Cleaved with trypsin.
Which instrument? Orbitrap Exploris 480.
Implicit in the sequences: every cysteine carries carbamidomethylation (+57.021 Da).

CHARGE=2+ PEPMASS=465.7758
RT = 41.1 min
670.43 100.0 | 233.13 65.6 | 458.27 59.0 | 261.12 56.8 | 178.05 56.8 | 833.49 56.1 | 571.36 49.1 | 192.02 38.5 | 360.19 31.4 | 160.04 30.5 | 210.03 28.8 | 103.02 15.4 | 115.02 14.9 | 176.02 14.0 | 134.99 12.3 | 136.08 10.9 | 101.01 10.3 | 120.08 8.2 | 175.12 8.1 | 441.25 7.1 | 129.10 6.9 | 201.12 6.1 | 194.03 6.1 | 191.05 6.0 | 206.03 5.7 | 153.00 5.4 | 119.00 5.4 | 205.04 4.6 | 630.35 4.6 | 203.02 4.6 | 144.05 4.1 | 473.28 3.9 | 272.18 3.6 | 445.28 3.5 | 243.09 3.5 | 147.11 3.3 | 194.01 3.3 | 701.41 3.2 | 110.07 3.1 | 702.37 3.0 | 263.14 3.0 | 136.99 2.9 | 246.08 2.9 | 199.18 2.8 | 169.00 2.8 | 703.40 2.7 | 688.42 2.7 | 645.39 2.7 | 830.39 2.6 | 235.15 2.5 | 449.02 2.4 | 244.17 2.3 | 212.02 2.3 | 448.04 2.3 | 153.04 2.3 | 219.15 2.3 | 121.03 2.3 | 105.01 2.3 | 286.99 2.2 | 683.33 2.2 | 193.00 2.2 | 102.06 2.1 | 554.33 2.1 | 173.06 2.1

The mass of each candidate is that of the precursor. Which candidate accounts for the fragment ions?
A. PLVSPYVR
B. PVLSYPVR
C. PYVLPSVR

C, which is PYVLPSVR. The b and y ions that match come to 2 for A, 2 for B and 8 for C.

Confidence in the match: almost certain
Fragment annotation:
mz,ion
136.08,immonium Y
175.12,y1+
233.13,a2+
235.15,internal YV-CO
261.12,b2+
263.14,internal YV
360.19,b3+
441.25,y4-NH3+
445.28,a4+
458.27,y4+
473.28,b4+
554.33,y5-NH3+
571.36,y5+
670.43,y6+
833.49,y7+